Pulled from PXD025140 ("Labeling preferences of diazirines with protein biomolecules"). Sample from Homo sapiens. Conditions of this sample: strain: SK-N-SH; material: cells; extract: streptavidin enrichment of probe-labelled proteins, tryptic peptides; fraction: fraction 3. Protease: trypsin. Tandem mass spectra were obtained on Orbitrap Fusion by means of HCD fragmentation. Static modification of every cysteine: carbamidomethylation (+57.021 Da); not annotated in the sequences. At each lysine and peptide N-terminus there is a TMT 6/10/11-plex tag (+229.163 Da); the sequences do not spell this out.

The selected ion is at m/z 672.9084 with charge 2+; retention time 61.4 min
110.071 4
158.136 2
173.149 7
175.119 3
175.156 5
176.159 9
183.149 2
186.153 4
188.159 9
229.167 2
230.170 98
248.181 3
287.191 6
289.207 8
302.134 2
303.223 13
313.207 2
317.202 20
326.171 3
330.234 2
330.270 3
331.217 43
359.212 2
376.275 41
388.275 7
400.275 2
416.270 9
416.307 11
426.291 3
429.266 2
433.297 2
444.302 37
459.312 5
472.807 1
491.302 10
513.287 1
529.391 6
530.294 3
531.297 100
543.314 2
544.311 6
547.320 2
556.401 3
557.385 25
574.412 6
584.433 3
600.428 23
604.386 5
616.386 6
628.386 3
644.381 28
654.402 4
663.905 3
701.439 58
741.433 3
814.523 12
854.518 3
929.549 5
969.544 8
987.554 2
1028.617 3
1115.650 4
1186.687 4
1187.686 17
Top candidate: SVDIPLDK
P(correct): 99%
Modified residues: only the fixed ones | Elemental formula: C55[13C]8H107N11[15N]2O18 | Calculated monoisotopic mass: 1343.8066 Da | Cleavages seen: 7 of 7 | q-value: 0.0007 | Neutral mass: 1343.802 Da | Termini: one end was not made by the enzyme | Order not fixed by the main ion series: none
Peaks accounted for:
110.071 4 ?
158.136 2 ?
173.149 7 ?
175.119 3 ?
175.156 5 ?
176.159 9 ?
183.149 2 ?
186.153 4 ?
188.159 9 ?
229.167 2 ?
230.170 98 whole tag
248.181 3 ?
287.191 6 ?
289.207 8 a1+
302.134 2 ?
303.223 13 ?
313.207 2 ?
317.202 20 b1+
326.171 3 DIP internal
330.234 2 ?
330.270 3 ?
331.217 43 ?
359.212 2 ?
376.275 41 y1+
388.275 7 a2+
400.275 2 ?
416.270 9 b2+
416.307 11 ?
426.291 3 ?
429.266 2 ?
433.297 2 ?
444.302 37 ?
459.312 5 ?
472.807 1 ?
491.302 10 y2+
513.287 1 b3-H2O+
529.391 6 ?
530.294 3 ?
531.297 100 b3+
543.314 2 ?
544.311 6 ?
547.320 2 ?
556.401 3 ?
557.385 25 ?
574.412 6 ?
584.433 3 ?
600.428 23 ?
604.386 5 y3+
616.386 6 a4+
628.386 3 ?
644.381 28 b4+
654.402 4 ?
663.905 3 p-H2O++
701.439 58 y4+
741.433 3 b5+
814.523 12 y5+
854.518 3 b6+
929.549 5 y6+
969.544 8 b7+
987.554 2 ?
1028.617 3 y7+
1115.650 4 ?
1186.687 4 ?
1187.686 17 ?